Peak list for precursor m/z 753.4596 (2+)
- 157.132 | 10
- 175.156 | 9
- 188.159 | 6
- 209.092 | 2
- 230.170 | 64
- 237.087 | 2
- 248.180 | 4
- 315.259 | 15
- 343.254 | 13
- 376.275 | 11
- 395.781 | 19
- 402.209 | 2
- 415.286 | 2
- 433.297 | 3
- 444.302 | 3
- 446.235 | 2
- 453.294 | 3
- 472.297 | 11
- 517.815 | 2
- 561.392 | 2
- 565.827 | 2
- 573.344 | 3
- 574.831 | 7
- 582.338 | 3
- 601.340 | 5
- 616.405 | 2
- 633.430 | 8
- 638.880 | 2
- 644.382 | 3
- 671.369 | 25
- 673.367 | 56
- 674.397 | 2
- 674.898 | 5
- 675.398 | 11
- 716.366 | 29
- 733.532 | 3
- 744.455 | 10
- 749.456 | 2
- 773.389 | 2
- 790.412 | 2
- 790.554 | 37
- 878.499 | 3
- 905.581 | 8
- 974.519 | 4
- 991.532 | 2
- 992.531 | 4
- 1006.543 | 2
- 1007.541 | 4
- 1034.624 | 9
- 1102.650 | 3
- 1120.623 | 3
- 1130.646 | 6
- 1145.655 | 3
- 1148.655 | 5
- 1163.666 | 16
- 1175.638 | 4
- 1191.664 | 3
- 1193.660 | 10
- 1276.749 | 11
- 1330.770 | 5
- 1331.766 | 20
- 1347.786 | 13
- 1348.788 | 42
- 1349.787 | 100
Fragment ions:
376.28  y1
733.53  y2
790.55  y3
905.58  y4
453.29  y4^2+
1034.62  y5
517.82  y5^2+
1163.67  y6
582.34  y6^2+
343.25  b1
472.30  b2
601.34  b3
716.37  b4
773.39  b5
1130.65  b6
565.83  b6^2+
1145.66  y6-18
315.26  a1
444.30  a2
573.34  a3
1102.65  a6
744.46  parent-18^2+
230.17  intact tag
Peptide call: (tmt)-IEEDGK(tmt)K(tmt) [confident]
Modifications: a TMT 6/10/11-plex tag on the N-terminus, a TMT 6/10/11-plex tag on K6 and a TMT 6/10/11-plex tag on K7
Chemical formula: C58[13C]12H119N12[15N]3O20
Error: -1.5 ppm
Explained intensity: 38%
Bond coverage: 6 of 6
Organism: Mus musculus

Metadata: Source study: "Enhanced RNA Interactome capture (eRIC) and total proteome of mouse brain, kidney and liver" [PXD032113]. Material from Mus musculus was analysed. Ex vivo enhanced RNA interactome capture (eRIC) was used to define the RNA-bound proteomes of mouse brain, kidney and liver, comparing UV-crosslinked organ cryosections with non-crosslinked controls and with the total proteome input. Conditions of this sample: strain: C57BL/6J; genotype: wild type. The proteins underwent trypsin digestion. Instrument = Orbitrap Fusion Lumos.